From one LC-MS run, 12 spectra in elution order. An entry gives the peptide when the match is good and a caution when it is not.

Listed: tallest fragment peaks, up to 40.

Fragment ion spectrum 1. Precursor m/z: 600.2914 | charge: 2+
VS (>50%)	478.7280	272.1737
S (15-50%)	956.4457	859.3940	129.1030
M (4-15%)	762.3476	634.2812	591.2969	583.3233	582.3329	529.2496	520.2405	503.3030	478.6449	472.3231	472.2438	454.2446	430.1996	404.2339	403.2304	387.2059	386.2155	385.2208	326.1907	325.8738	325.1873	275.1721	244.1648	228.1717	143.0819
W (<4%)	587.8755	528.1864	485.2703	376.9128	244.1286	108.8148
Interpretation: AATPPQAEDSGR
Probability correct: 90%
Close rivals: none found
Marked peaks:
- 634.2812: y6
- 762.3476: y7
- 859.3940: y8
- 430.1996: y8++
- 956.4457: y9
- 478.7280: y9++
- 529.2496: y10++
- 143.0819: b2
- 244.1286: b3
- 520.2405: y10-H2O++

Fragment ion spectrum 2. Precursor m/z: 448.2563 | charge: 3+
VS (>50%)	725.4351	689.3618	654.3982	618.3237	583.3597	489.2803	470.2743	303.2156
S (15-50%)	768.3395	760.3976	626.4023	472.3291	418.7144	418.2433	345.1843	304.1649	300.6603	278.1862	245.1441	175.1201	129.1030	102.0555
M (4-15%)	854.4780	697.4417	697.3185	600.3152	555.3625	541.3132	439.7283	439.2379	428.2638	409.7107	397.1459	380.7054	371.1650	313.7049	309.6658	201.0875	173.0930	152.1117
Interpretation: LRAELAAEADKR
Probability correct: 99%
Close rivals: none found
Marked peaks:
- 175.1201: y1
- 303.2156: y2
- 152.1117: y2++
- 418.2433: y3
- 489.2803: y4
- 245.1441: y4++
- 618.3237: y5
- 309.6658: y5++
- 689.3618: y6
- 345.1843: y6++
- 760.3976: y7
- 380.7054: y7++
- 470.2743: b4
- 583.3597: b5
- 654.3982: b6
- 725.4351: b7
- 854.4780: b8
- 600.3152: y5-H2O
- 300.6603: y5-H2O++
- 555.3625: a5
- 626.4023: a6
- 697.4417: a7
- 173.0930: int AE-CO
- 201.0875: int AE
- 102.0555: Imm-E

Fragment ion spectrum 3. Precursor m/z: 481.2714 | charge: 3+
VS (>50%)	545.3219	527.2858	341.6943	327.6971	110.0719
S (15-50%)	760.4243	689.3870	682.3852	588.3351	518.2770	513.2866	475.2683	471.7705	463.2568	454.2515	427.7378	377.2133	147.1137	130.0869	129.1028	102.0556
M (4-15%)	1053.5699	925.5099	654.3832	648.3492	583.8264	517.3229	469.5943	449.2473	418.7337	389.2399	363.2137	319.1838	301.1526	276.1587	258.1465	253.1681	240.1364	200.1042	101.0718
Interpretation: LRFQHATAQLEK
Probability correct: 99%
Close rivals: none found
Marked peaks:
- 147.1137: y1
- 276.1587: y2
- 389.2399: y3
- 588.3351: y5
- 689.3870: y6
- 760.4243: y7
- 449.2473: y8++
- 545.3219: b4
- 682.3852: b5
- 341.6943: b5++
- 377.2133: b6++
- 427.7378: b7++
- 925.5099: b8
- 463.2568: b8++
- 1053.5699: b9
- 527.2858: b9++
- 583.8264: b10++
- 648.3492: b11++
- 129.1028: y1-H2O
- 130.0869: y1-NH3
- 258.1465: y2-H2O
- 253.1681: b2-NH3
- 418.7337: b7-H2O++
- 454.2515: b8-H2O++
- 518.2770: b9-H2O++
- 654.3832: a5
- 475.2683: parent-H2O+++
- 200.1042: int AQ
- 301.1526: int TAQ
- 101.0718: Imm-Q
- 102.0556: Imm-E
- 110.0719: Imm-H

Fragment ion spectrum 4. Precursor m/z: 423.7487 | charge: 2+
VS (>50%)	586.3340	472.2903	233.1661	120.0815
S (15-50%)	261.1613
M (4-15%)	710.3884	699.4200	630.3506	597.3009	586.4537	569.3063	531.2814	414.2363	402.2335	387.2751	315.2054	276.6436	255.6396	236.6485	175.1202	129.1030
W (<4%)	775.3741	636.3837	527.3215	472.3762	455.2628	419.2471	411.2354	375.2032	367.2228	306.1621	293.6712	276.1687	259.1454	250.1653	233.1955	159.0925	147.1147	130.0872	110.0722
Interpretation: FLNPVTR
Probability correct: 99%
Close rivals: none found
Marked peaks:
- 175.1202: y1
- 276.1687: y2
- 472.2903: y4
- 236.6485: y4++
- 586.3340: y5
- 293.6712: y5++
- 699.4200: y6
- 261.1613: b2
- 375.2032: b3
- 455.2628: y4-NH3
- 569.3063: y5-NH3
- 233.1661: a2
- 120.0815: Imm-F

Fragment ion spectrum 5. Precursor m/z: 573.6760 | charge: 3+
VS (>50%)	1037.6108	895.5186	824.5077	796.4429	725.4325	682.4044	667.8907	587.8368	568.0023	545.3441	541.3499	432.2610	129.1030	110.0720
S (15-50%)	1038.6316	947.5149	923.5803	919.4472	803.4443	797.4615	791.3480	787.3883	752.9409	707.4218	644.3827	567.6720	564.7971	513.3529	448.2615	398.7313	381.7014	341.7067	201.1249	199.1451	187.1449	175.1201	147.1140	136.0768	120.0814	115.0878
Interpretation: RLTGLPSVVNHLAVSR
Probability correct: 99%
Close rivals: none found
Marked peaks:
- 175.1201: y1
- 432.2610: y4
- 545.3441: y5
- 682.4044: y6
- 341.7067: y6++
- 796.4429: y7
- 398.7313: y7++
- 895.5186: y8
- 448.2615: y8++
- 541.3499: b5
- 725.4325: b7
- 824.5077: b8
- 923.5803: b9
- 1037.6108: b10
- 587.8368: b11++
- 644.3827: b12++
- 707.4218: b7-H2O
- 513.3529: a5
- 567.6720: parent-H2O+++
- 568.0023: parent-NH3+++
- 199.1451: int VV
- 110.0720: Imm-H

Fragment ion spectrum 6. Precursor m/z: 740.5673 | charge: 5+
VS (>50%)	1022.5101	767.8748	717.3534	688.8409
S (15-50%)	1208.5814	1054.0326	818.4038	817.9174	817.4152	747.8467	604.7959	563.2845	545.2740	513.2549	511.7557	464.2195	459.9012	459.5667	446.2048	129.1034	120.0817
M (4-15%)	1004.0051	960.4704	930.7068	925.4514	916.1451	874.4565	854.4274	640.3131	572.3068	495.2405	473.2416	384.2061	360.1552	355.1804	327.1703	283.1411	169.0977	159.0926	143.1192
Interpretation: AGATYVGPNETFTNAVTSGNIVTGPAWPAHPQWMR
Probability correct: 90%
Close rivals: none found
Marked peaks:
- 854.4274: y6
- 925.4514: y7
- 1022.5101: y8
- 511.7557: y8++
- 604.7959: y9++
- 640.3131: y10++
- 688.8409: y11++
- 459.5667: y11+++
- 767.8748: y13++
- 817.4152: y14++
- 545.2740: y14+++
- 464.2195: b5
- 563.2845: b6
- 717.3534: b8
- 1208.5814: b12
- 283.1411: b4-H2O
- 446.2048: b5-H2O
- 169.0977: int PA
- 327.1703: int TGPA
- 355.1804: int PAW
- 360.1552: int TSGN
- 120.0817: Imm-F
- 159.0926: Imm-W
- 459.9012: y11+++ iso1
- 817.9174: y14++ iso1

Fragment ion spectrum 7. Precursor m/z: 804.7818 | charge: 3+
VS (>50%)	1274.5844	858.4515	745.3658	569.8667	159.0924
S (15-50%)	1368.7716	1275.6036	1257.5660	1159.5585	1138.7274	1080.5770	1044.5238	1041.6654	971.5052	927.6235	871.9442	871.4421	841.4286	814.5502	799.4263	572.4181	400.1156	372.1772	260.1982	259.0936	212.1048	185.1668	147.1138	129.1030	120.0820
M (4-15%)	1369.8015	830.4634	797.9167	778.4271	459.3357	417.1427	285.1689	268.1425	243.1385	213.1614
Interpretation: QRPFSEIWDDPNIELLAKLK
Probability correct: 90%
Close rivals: none found
Marked peaks:
- 147.1138: y1
- 260.1982: y2
- 459.3357: y4
- 572.4181: y5
- 814.5502: y7
- 927.6235: y8
- 1041.6654: y9
- 1138.7274: y10
- 569.8667: y10++
- 1368.7716: y12
- 285.1689: b2
- 745.3658: b6
- 858.4515: b7
- 1044.5238: b8
- 1159.5585: b9
- 1274.5844: b10
- 129.1030: y1-H2O
- 268.1425: b2-NH3
- 841.4286: b7-NH3
- 1257.5660: b10-NH3
- 212.1048: int PN
- 417.1427: int WDD
- 120.0820: Imm-F
- 159.0924: Imm-W

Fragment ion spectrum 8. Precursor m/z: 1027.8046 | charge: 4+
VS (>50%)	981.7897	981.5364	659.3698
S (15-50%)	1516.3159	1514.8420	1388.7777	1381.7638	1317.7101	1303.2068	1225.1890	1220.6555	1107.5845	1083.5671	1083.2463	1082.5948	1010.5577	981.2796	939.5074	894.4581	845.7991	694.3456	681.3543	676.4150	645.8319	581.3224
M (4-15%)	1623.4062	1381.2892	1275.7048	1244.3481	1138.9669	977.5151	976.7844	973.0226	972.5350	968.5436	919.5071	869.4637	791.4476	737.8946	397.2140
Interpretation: DAPPAELGLSEPAVEAIFALKKGQTADAPLSTQDGFVVVR
Probability correct: 90%
Close rivals: none found
Marked peaks:
- 676.4150: y6
- 791.4476: y7
- 919.5071: y8
- 1107.5845: y10
- 1220.6555: y11
- 1317.7101: y12
- 659.3698: y12++
- 1388.7777: y13
- 1514.8420: y29++
- 1138.9669: y33+++
- 1275.7048: y37+++
- 694.3456: b7
- 1303.2068: b26++
- 397.2140: int EPAV

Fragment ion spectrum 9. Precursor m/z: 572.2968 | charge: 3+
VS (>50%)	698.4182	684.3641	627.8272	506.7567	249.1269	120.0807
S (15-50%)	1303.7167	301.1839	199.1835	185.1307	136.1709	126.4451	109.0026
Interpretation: EFALLEYFMRNPGK
Probability correct: 90%
Close rivals: none found
Marked peaks:
- 301.1839: y3
- 506.7567: y8++
- 627.8272: y10++
- 684.3641: y11++
- 249.1269: a2
- 120.0807: Imm-F

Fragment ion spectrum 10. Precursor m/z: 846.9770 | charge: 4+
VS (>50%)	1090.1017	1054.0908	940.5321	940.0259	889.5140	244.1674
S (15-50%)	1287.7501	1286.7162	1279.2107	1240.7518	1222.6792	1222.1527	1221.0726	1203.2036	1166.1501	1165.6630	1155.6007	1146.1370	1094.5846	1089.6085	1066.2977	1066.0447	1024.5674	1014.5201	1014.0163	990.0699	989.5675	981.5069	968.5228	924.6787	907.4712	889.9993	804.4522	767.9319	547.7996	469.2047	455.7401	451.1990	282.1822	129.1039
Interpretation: EAGGTAVINPALLAEVTGLTEHPVVLLGRFDPK
Probability correct: 90%
Close rivals: none found
Marked peaks:
- 244.1674: y2
- 1240.7518: y11
- 804.4522: y14++
- 889.5140: y16++
- 940.0259: y17++
- 989.5675: y18++
- 1054.0908: y19++
- 1089.6085: y20++
- 1146.1370: y21++
- 981.5069: b11
- 1094.5846: b12
- 129.1039: y1-H2O
- 469.2047: b6-H2O
- 282.1822: int PAL
- 940.5321: y17++ iso1
- 990.0699: y18++ iso1
- 1090.1017: y20++ iso1

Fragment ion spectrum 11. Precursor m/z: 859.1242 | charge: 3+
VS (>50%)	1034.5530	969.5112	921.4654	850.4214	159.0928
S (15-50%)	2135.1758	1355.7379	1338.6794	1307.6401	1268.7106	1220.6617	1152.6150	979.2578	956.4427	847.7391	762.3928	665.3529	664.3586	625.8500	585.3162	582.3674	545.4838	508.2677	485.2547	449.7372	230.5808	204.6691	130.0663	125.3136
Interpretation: ERLEALADALSVSWLAADGVWFR
Probability correct: 90%
Close rivals: none found
Marked peaks:
- 508.2677: y3
- 664.3586: y5
- 850.4214: y7
- 921.4654: y8
- 1034.5530: y9
- 1307.6401: y11
- 449.7372: b8++
- 969.5112: b9
- 485.2547: b9++
- 585.3162: b11++
- 1355.7379: b13
- 625.8500: b12-H2O++
- 1338.6794: b13-NH3
- 762.3928: b14-H2O++
- 159.0928: Imm-W

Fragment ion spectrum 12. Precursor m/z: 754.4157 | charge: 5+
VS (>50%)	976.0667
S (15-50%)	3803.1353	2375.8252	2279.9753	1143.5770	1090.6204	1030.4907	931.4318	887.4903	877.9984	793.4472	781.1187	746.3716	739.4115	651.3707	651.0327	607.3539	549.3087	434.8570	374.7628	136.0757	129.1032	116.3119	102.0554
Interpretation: KIENGEMEVLYALVEVPVAVEELVQVGEDLKIGR
Probability correct: 60%
Close rivals: none found
Marked peaks:
- 887.4903: y8
- 607.3539: y11++
- 877.9984: y16++
- 651.0327: y18+++
- 931.4318: b8
- 1030.4907: b9
- 1143.5770: b10
- 549.3087: y10-NH3++
- 102.0554: Imm-E
- 136.0757: Imm-Y
- 651.3707: y18+++ iso1

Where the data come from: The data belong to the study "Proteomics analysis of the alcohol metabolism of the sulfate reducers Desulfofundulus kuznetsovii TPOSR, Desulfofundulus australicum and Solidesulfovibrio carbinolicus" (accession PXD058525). Conditions of this sample: material: cells; genotype: wild type; treatment: electron donor: ethanol; dose: 20 mM; medium: sulfate basal medium with cobalt and vitamin B12; time: mid-exponential phase. Digestion protease: trypsin. Precursors were fragmented using HCD; instrument: Orbitrap Exploris 480.